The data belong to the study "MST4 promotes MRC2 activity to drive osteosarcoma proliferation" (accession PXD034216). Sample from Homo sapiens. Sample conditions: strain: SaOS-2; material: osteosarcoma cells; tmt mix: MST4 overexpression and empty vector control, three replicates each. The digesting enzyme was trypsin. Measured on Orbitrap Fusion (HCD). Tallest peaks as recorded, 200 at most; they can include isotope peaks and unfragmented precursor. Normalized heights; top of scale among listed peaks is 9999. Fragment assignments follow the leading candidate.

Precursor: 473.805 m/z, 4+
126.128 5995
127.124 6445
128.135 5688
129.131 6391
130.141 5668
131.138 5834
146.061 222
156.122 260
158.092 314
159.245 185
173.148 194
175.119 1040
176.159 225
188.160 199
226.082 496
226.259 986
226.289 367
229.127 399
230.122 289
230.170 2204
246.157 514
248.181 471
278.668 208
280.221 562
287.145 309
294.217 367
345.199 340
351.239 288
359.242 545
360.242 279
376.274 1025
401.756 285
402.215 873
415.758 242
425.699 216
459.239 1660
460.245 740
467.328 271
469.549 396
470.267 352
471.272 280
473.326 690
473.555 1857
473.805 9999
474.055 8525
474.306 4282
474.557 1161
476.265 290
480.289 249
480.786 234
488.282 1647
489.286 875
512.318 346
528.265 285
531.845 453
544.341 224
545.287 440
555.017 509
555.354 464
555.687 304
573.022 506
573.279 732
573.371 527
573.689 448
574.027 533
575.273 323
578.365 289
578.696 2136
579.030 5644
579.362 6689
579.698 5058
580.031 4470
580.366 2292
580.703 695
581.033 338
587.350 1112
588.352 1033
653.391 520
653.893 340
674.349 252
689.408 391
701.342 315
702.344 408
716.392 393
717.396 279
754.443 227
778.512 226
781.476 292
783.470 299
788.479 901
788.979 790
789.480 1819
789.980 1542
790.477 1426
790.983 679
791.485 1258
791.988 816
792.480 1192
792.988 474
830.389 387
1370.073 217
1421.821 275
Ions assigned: 376.274 y1 +K[TMT6plex], 467.328 y4 2+ +SLK[TMT6plex], 531.845 y5 2+ +E, 653.391 y7 2+ +NE, 294.217 b1 2+ +[TMT6plex]-K[TMT6plex], 351.239 b2 2+ +N, 415.758 b3 2+ +E, 359.242 y1-NH3, 469.549 parent-NH3 4+, 473.805 parent 4+, 230.170 intact tag, 126.128 reporter, 127.124 reporter, 128.135 reporter, 129.131 reporter, 130.141 reporter, 131.138 reporter, 474.055 parent 4+ isotope, 474.306 parent 4+ 2nd isotope, 474.557 parent 4+ 3rd isotope, 653.893 y7 2+ isotope
Suggested sequence: [TMT6plex]-K[TMT6plex]NEESLK[TMT6plex]K[TMT6plex]
Posterior probability: 90%
Modifications: a TMT 6/10/11-plex tag on the N-terminus, a TMT 6/10/11-plex tag on K1, a TMT 6/10/11-plex tag on K7 and a TMT 6/10/11-plex tag on K8; Calculated monoisotopic mass: 1891.1914 Da; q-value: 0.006; From protein: Transforming acidic coiled-coil-containing protein 3 (TACC3, Q9Y6A5); Position in protein: 741-748; Order taken from the database: S5-K7